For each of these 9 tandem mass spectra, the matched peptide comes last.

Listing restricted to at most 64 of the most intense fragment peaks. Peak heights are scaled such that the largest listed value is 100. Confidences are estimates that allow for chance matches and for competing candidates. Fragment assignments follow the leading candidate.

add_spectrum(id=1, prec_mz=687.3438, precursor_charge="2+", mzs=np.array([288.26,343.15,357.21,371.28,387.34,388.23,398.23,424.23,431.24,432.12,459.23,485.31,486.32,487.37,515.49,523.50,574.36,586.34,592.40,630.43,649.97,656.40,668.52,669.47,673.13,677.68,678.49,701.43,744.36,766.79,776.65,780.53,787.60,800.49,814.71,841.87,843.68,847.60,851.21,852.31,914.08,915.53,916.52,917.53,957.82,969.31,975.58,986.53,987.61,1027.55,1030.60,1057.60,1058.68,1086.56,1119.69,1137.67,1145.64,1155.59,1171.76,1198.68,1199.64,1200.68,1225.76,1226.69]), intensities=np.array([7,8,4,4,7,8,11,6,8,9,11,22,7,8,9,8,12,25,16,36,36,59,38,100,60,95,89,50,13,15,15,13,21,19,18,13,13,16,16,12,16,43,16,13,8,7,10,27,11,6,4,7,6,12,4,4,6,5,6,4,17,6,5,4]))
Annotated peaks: 288.26 [y2 +LR] | 387.34 [y3 +V] | 515.49 [y4 +Q] | 630.43 [y5 +D] | 701.43 [y6 +A] | 800.49 [y7 +V] | 915.53 [y8 +D] | 986.53 [y9 +A] | 1057.60 [y10 +A] | 1171.76 [y11 +N] | 586.34 [y11++] | 388.23 [b4] | 459.23 [b5 +A] | 574.36 [b6 +D] | 744.36 [b8 +VA] | 1086.56 [b11 +DQV] | 1199.64 [b12 +L] | 371.28 [b4-NH3] | 969.31 [b10-H2O] | 431.24 [a5] | 916.52 [y8 M+1] | 987.61 [y9 M+1] | 1058.68 [y10 M+1] | 1200.68 [b12 M+1]
Hits: {"AMNAADVADQVLR": "very strong, 99%"}

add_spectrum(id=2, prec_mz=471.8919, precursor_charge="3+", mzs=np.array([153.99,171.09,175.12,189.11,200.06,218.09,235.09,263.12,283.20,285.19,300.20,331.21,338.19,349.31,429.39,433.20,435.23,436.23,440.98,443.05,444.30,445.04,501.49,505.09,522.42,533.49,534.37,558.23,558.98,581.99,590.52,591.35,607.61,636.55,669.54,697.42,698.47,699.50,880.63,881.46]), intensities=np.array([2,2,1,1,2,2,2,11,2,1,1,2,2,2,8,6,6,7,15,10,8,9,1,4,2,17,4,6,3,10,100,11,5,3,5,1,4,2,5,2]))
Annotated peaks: 435.23 [y3 +FLR] | 636.55 [y6 +GGS] | 880.63 [y8 +PM(+15.99)] | 440.98 [y8++] | 505.09 [y9++ +K] | 533.49 [y10++ +G] | 590.52 [y11++ +N] | 443.05 [y12+++ +M(+15.99)] | 235.09 [b2 +SM(+15.99)] | 349.31 [b3 +N] | 881.46 [y8 M+1]
Hits: {"SM(+15.99)NGKPM(+15.99)GGSFLR": "very strong, 99%"}

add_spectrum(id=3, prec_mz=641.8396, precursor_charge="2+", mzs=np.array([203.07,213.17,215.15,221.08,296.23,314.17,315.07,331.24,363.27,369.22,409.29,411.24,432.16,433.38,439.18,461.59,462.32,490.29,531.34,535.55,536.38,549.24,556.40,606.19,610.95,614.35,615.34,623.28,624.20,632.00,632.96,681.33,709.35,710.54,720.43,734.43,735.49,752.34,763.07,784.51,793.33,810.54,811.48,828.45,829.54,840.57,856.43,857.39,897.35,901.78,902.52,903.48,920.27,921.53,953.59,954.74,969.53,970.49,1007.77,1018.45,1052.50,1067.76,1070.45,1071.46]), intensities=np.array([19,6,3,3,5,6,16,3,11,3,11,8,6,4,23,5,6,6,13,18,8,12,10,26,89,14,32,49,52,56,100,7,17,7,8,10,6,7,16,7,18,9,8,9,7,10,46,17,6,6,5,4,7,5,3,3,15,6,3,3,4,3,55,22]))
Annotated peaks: 363.27 [y3 +SEK] | 462.32 [y4 +V] | 549.24 [y5 +S] | 709.35 [y6 +C(+57.02)] | 856.43 [y7 +F] | 969.53 [y8 +I] | 1070.45 [y9 +T] | 213.17 [b2 +VI] | 314.17 [b3 +T] | 734.43 [b6 +IFC(+57.02)] | 531.34 [y5-H2O] | 1052.50 [y9-H2O] | 296.23 [b3-H2O] | 409.29 [b4-H2O] | 556.40 [b5-H2O] | 902.52 [b8-H2O] | 632.96 [prec-H2O++] | 710.54 [y6 M+1] | 857.39 [y7 M+1] | 970.49 [y8 M+1] | 1071.46 [y9 M+1]
Hits: {"VITIFC(+57.02)SVSEK": "very strong, 99%"}

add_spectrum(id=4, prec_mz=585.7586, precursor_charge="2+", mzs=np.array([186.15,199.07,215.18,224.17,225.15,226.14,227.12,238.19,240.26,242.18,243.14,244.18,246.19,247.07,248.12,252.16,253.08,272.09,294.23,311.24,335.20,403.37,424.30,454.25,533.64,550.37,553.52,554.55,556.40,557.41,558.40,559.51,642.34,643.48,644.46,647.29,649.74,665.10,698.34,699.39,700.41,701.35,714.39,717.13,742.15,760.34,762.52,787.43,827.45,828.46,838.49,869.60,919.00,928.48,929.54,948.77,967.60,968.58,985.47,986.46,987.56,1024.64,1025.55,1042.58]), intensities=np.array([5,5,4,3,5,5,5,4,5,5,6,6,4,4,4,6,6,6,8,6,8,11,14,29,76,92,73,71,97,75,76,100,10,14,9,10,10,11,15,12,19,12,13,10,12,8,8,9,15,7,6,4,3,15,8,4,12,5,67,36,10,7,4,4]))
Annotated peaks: 294.23 [y2 +FK] | 454.25 [y3 +C(+57.02)] | 698.34 [y5 +DE] | 827.45 [y6 +E] | 928.48 [y7 +T] | 985.47 [y8 +G] | 186.15 [b2 +GK] | 243.14 [b3 +G] | 225.15 [b3-H2O] | 226.14 [b3-NH3] | 700.41 [b7-NH3] | 215.18 [a3] | 828.46 [y6 M+1] | 929.54 [y7 M+1] | 986.46 [y8 M+1]
Hits: {"GKGTEDEC(+57.02)FK": "very strong, 99%"}

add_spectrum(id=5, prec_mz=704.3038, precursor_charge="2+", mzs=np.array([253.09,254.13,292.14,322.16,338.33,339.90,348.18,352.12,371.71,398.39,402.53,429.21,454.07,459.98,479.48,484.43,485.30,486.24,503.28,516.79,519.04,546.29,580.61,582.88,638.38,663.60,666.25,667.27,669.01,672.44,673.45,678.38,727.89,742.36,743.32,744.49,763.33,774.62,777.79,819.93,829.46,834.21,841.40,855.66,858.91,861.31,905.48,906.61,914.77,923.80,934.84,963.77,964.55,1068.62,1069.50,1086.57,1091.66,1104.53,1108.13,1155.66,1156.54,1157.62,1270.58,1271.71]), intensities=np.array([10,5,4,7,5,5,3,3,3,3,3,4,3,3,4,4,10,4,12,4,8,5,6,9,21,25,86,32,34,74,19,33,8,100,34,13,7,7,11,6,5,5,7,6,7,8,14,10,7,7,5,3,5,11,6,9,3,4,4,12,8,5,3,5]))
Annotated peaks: 742.36 [y6] | 371.71 [y6++] | 905.48 [y7 +Y] | 1068.62 [y8 +Y] | 1155.66 [y9 +S] | 1270.58 [y10 +D] | 253.09 [b2 +HD] | 503.28 [b4 +SY] | 666.25 [b5 +Y] | 763.33 [b6 +P] | 1086.57 [b9 +PPE] | 485.30 [b4-H2O] | 638.38 [a5] | 486.24 [b4-H2O M+1] | 667.27 [b5 M+1] | 743.32 [y6 M+1] | 906.61 [y7 M+1] | 1069.50 [y8 M+1] | 1156.54 [y9 M+1]
Hits: {"HDSYYPPPEM(+15.99)R": "very strong, 99%"}

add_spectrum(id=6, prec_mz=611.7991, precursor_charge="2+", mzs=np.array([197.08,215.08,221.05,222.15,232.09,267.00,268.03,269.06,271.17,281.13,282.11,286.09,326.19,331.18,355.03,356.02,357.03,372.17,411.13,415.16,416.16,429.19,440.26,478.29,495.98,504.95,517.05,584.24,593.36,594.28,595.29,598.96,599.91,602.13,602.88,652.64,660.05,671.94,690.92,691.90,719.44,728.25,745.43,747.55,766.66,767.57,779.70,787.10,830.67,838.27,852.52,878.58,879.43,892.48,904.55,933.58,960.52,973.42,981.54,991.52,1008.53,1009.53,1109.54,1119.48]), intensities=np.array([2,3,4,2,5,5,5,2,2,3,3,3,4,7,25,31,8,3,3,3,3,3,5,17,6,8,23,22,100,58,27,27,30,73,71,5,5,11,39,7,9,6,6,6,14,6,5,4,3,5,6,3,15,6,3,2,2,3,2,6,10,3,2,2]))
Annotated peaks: 232.09 [y2 +GR] | 331.18 [y3 +V] | 478.29 [y4 +M(+15.99)] | 719.44 [y6 +QI] | 879.43 [y7 +C(+57.02)] | 440.26 [y7++] | 1008.53 [y8 +E] | 504.95 [y8++] | 1109.54 [y9 +T] | 745.43 [b6] | 892.48 [b7 +M(+15.99)] | 197.08 [b2-H2O] | 326.19 [b3-H2O] | 973.42 [b8-H2O] | 602.88 [prec-H2O++] | 1009.53 [y8 M+1]
Hits: {"ITEC(+57.02)QIM(+15.99)VGR": "very strong, 99%"}

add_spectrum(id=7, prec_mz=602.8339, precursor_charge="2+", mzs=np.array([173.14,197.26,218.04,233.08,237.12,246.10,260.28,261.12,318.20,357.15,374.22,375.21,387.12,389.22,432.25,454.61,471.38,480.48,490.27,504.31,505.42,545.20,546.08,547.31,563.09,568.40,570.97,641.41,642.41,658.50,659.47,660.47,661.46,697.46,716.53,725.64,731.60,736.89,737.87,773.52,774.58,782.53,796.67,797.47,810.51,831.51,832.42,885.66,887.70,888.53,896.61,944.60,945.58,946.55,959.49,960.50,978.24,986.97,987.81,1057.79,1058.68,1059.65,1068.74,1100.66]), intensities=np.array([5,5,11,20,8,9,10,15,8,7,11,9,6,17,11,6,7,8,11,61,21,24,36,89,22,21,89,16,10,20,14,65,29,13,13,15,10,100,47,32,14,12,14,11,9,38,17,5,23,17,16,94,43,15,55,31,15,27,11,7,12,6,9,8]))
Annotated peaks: 389.22 [y3 +LEK] | 490.27 [y4 +T] | 547.31 [y5 +G] | 660.47 [y6 +L] | 773.52 [y7 +L] | 387.12 [y7++] | 887.70 [y8 +N] | 944.60 [y9 +G] | 1057.79 [y10 +L] | 261.12 [b2 +M(+15.99)L] | 318.20 [b3 +G] | 432.25 [b4 +N] | 545.20 [b5 +L] | 658.50 [b6 +L] | 1058.68 [b10] | 641.41 [b6-NH3] | 697.46 [b7-H2O] | 233.08 [a2] | 661.46 [y6 M+1] | 774.58 [y7 M+1] | 945.58 [y9 M+1] | 1059.65 [b10 M+1]
Hits: {"M(+15.99)LGNLLGTLEK": "very strong, 98%"}

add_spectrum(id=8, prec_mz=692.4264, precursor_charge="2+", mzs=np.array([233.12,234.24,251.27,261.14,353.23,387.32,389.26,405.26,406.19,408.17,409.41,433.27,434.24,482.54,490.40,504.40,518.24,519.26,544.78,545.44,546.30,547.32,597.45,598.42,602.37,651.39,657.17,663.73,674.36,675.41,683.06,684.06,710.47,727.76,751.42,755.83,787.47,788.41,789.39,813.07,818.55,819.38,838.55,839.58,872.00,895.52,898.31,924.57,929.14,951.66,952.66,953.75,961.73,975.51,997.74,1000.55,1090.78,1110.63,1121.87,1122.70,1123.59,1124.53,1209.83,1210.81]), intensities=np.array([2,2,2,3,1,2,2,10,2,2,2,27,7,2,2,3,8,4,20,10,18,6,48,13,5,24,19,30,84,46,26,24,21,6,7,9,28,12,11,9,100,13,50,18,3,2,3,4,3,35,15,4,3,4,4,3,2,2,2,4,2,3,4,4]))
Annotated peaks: 387.32 [y3 +LVR] | 597.45 [y5 +PI] | 710.47 [y6 +I] | 838.55 [y7 +Q] | 951.66 [y8 +L] | 544.78 [y9++ +H] | 433.27 [b4] | 546.30 [b5 +L] | 674.36 [b6 +Q] | 787.47 [b7 +I] | 997.74 [b9 +PI] | 1110.63 [b10 +L] | 1209.83 [b11 +V] | 405.26 [a4] | 518.24 [a5] | 434.24 [b4 M+1] | 547.32 [b5 M+1] | 598.42 [y5 M+1] | 675.41 [b6 M+1] | 788.41 [b7 M+1] | 839.58 [y7 M+1] | 952.66 [y8 M+1]
Hits: {"(-17.03)-QAIHLQIPILVR": "very strong, 99%"}

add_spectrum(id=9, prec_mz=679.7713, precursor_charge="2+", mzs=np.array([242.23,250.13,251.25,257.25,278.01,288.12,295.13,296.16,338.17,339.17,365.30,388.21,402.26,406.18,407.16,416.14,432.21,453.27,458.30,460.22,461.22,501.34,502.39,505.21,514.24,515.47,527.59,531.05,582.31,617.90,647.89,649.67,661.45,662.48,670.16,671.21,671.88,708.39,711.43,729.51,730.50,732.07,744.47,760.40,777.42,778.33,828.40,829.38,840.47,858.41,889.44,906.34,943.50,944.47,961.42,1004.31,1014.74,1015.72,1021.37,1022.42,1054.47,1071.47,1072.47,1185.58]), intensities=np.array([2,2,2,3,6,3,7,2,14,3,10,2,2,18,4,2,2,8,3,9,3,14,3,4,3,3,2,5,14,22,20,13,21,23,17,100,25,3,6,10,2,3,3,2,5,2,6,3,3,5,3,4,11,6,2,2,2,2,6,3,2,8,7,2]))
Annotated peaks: 453.27 [y3 +FMR] | 582.31 [y4 +E] | 662.48 [b6] | 777.42 [b7 +D] | 906.34 [b8 +E] | 288.12 [y2-H2O] | 760.40 [b7-NH3] | 889.44 [b8-NH3] | 671.21 [prec-H2O++] | 778.33 [b7 M+1]
Hits: {"DGEVNM(+15.99)DEFMR": "strong, 90%"}

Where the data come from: The origin of the sample is Arabidopsis thaliana. Digestion enzyme: trypsin. Run on LTQ Orbitrap Velos. Expect fragment mass errors of up to 0.5 m/z.